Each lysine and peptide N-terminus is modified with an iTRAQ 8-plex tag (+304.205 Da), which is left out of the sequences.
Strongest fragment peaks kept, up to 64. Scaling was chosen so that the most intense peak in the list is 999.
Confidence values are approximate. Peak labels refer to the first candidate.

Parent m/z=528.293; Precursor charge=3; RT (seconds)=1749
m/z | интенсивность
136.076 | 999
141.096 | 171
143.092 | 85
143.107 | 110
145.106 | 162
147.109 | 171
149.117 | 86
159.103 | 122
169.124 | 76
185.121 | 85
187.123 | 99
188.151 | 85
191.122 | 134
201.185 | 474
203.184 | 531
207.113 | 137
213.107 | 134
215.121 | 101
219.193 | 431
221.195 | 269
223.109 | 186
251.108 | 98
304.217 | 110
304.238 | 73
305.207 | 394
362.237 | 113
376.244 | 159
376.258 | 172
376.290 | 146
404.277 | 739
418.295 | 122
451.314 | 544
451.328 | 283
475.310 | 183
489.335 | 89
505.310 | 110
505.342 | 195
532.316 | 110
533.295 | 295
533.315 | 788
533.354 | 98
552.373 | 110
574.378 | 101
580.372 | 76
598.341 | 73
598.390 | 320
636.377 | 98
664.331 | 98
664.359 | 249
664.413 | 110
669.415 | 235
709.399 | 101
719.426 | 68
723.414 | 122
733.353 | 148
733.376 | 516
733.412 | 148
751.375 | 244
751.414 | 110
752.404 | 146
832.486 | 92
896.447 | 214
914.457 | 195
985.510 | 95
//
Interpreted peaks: immonium Y = 136.076, intact tag = 305.207, a(1) = 376.290, b(1) = 404.277, y(1) = 451.314, a(2) = 505.342, b(2) = 533.315, y(2)-H2O = 580.372, y(2) = 598.390, a(3) = 636.377, b(3) = 664.359, y(3) = 669.415, b(4)-H2O = 733.376, b(4) = 751.414, y(4) = 832.486, b(5)-H2O = 896.447, b(5) = 914.457, b(6) = 985.510
Call: VEMSYAFK 99%
PTMs: only the fixed ones | Theoretical neutral mass: 1581.8686 Da | Explained intensity: 46% | Organism: Thermococcus eurythermalis | Precursor neutral mass: 1581.857 Da | Order not fixed by the main ion series: none

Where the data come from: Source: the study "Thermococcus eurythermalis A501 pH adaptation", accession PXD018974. This one is from Thermococcus eurythermalis. Sample conditions: strain: A501; material: cells; medium: Thermococcales rich medium; time: mid-exponential phase; mixed conditions: pH 4, pH 7 (control), pH 9; genome: CP008887-CP008888. The proteins were cleaved with trypsin. These spectra were measured on TripleTOF 5600.